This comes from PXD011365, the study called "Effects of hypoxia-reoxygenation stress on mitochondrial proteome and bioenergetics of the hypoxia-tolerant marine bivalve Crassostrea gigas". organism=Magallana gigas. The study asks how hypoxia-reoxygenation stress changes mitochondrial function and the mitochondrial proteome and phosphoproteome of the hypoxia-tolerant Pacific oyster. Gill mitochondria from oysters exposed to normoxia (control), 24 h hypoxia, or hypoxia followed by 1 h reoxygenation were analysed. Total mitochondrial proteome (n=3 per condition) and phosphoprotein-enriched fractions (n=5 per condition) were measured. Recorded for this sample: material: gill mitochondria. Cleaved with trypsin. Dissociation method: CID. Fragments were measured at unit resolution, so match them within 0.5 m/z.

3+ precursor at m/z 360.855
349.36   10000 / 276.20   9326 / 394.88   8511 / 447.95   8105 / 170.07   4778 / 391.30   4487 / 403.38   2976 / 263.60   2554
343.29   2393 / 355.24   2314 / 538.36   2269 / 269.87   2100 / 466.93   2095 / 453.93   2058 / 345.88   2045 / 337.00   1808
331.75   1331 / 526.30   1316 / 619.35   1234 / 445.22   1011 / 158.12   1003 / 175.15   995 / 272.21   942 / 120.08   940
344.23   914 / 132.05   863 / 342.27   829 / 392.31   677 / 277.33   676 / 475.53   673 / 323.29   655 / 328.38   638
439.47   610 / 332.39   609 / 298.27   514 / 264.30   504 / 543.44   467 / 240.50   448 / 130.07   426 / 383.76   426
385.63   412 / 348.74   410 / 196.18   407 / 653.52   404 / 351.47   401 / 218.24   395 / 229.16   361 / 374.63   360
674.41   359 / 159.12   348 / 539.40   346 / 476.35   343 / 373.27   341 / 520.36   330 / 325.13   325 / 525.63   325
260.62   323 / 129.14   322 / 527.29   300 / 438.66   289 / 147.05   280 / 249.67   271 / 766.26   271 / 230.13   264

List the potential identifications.
- WKIDFDTR - high, 99%

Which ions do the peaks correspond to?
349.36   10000 [?] / 276.20   9326 [y2] / 394.88   8511 [?] / 447.95   8105 [y7(2+)] / 170.07   4778 [?] / 391.30   4487 [y3] / 403.38   2976 [b6(2+)] / 263.60   2554 [?]
343.29   2393 [?] / 355.24   2314 [prec-18(3+)] / 538.36   2269 [y4] / 269.87   2100 [y4(2+)] / 466.93   2095 [?] / 453.93   2058 [b7(2+)] / 345.88   2045 [b5(2+)] / 337.00   1808 [b5-18(2+)]
331.75   1331 [?] / 526.30   1316 [?] / 619.35   1234 [?] / 445.22   1011 [?] / 158.12   1003 [b2(2+) or y1-17] / 175.15   995 [y1] / 272.21   942 [b4(2+)] / 120.08   940 [Imm-F]
344.23   914 [?] / 132.05   863 [?] / 342.27   829 [?] / 392.31   677 [y3 isotope] / 277.33   676 [?] / 475.53   673 [?] / 323.29   655 [?] / 328.38   638 [?]
439.47   610 [?] / 332.39   609 [?] / 298.27   514 [?] / 264.30   504 [?] / 543.44   467 [b4] / 240.50   448 [?] / 130.07   426 [?] / 383.76   426 [y6(2+)]
385.63   412 [?] / 348.74   410 [?] / 196.18   407 [?] / 653.52   404 [?] / 351.47   401 [?] / 218.24   395 [?] / 229.16   361 [?] / 374.63   360 [?]
674.41   359 [?] / 159.12   348 [?] / 539.40   346 [y4 isotope] / 476.35   343 [?] / 373.27   341 [y3-18] / 520.36   330 [?] / 325.13   325 [?] / 525.63   325 [?]
260.62   323 [?] / 129.14   322 [?] / 527.29   300 [?] / 438.66   289 [?] / 147.05   280 [?] / 249.67   271 [?] / 766.26   271 [?] / 230.13   264 [?]

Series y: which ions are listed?
y1, y2, y3, y4, y6 and y7.

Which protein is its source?
NADH dehydrogenase [ubiquinone] iron-sulfur protein 4, mitochondrial (A0A8W8HMD1), residues 96 to 103 (other genes whose proteins hold it: 2).

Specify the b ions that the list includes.
b4, b5, b6 and b7.